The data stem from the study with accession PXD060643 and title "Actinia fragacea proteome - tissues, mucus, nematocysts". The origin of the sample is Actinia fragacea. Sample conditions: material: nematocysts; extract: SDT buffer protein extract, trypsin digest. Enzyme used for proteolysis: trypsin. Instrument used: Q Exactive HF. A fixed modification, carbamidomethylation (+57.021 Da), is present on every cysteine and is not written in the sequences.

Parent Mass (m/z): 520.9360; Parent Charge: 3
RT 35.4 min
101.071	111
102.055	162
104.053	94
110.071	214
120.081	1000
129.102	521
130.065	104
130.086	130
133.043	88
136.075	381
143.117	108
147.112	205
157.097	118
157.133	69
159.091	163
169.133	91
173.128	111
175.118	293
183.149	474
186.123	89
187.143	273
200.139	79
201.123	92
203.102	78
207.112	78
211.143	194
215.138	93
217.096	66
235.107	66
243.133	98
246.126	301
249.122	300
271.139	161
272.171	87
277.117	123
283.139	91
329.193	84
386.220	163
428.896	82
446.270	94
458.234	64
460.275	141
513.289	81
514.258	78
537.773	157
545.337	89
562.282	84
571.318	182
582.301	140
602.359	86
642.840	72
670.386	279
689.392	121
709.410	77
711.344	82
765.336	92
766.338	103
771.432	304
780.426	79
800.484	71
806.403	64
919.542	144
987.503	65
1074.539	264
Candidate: FEPISSEPEELKR (confident, 99%)
PTMs: none | Elemental formula: C69H109N17O24 | Calculated monoisotopic mass: 1559.7831 Da | Mass error: +1.9 ppm | Intensity explained: 31% | Bonds covered: 6 of 12 | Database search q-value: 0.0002 | Residues whose order the peaks leave open: F1-E2, P3-I4, S6-E7, P8-E9, E10-K12
Fragment assignments:
101.071	111 (?)
102.055	162 (immonium E)
104.053	94 (?)
110.071	214 (?)
120.081	1000 (immonium F)
129.102	521 (?)
130.065	104 (?)
130.086	130 (?)
133.043	88 (?)
136.075	381 (?)
143.117	108 (?)
147.112	205 (?)
157.097	118 (?)
157.133	69 (?)
159.091	163 (?)
169.133	91 (?)
173.128	111 (?)
175.118	293 (y(1))
183.149	474 (?)
186.123	89 (?)
187.143	273 (?)
200.139	79 (y(3)-17^2)
201.123	92 (?)
203.102	78 (?)
207.112	78 (?)
211.143	194 (?)
215.138	93 (?)
217.096	66 (?)
235.107	66 (?)
243.133	98 (?)
246.126	301 (?)
249.122	300 (a(2))
271.139	161 (?)
272.171	87 (?)
277.117	123 (b(2))
283.139	91 (?)
329.193	84 (?)
386.220	163 (y(6)^2)
428.896	82 (y(11)^3)
446.270	94 (?)
458.234	64 (?)
460.275	141 (?)
513.289	81 (?)
514.258	78 (?)
537.773	157 (y(9)^2)
545.337	89 (y(4))
562.282	84 (?)
571.318	182 (?)
582.301	140 (?)
602.359	86 (?)
642.840	72 (y(11)^2)
670.386	279 (?)
689.392	121 (?)
709.410	77 (?)
711.344	82 (?)
765.336	92 (?)
766.338	103 (?)
771.432	304 (y(6))
780.426	79 (?)
800.484	71 (?)
806.403	64 (?)
919.542	144 (?)
987.503	65 (y(8))
1074.539	264 (y(9))